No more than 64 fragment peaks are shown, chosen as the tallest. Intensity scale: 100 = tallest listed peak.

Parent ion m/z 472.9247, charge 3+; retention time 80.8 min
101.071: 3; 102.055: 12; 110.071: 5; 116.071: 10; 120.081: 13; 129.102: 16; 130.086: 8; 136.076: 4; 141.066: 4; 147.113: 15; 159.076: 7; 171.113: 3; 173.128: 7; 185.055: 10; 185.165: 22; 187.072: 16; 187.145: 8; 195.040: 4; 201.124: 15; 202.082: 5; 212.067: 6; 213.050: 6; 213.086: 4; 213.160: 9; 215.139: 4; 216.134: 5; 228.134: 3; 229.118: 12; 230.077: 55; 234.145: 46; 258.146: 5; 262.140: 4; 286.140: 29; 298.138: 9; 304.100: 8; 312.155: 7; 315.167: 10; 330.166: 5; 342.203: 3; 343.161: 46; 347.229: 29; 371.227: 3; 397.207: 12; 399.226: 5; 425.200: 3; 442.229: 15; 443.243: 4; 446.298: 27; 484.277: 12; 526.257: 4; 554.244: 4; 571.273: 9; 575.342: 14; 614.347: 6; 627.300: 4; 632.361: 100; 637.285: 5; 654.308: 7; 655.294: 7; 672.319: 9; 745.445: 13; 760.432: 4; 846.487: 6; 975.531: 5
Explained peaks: {"147.113": "y1", "234.145": "y2", "347.229": "y3", "446.298": "y4", "575.342": "y5", "632.361": "y6", "745.445": "y7", "846.487": "y8", "975.531": "y9", "230.077": "b2", "343.161": "b3", "442.229": "b4", "571.273": "b5", "672.319": "b6", "129.102": "y1-H2O", "130.086": "y1-NH3", "216.134": "y2-H2O", "215.139": "y4-NH3^2+", "614.347": "y6-H2O", "212.067": "b2-H2O", "213.050": "b2-NH3", "425.200": "b4-NH3", "554.244": "b5-NH3", "654.308": "b6-H2O", "655.294": "b6-NH3", "202.082": "a2", "315.167": "a3", "159.076": "GE-CO internal", "171.113": "LG internal", "173.128": "LS-CO internal", "185.165": "IV-CO internal", "187.072": "GE internal", "201.124": "LS internal", "213.160": "IV internal", "228.134": "NI internal", "229.118": "VE internal", "286.140": "GEV internal", "312.155": "VET-H2O internal", "330.166": "VET internal", "342.203": "IVE internal", "399.226": "LGEV internal", "102.055": "imm(E)"}
Best hit: DNIVETLGEVLSK
Estimated confidence: 99%
Molecular formula: C61H105N15O23 | Precursor mass error: +1.1 ppm | Backbone bonds with an ion: 11 of 12 | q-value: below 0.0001 | Observed mass: 1415.752 Da

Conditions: Source organism: Maribacter sp. MAR_2009_72. Conditions of this sample: strain: MAR_2009_72 (DSM 29384); material: cells; medium: HaHa_100V with 0.3 g/L casamino acids; treatment: galactose; dose: 2 g/L; time: harvest at OD600 0.25. Protease for the digest: trypsin. The instrument in this experiment was Q Exactive HF; ions were fragmented by HCD.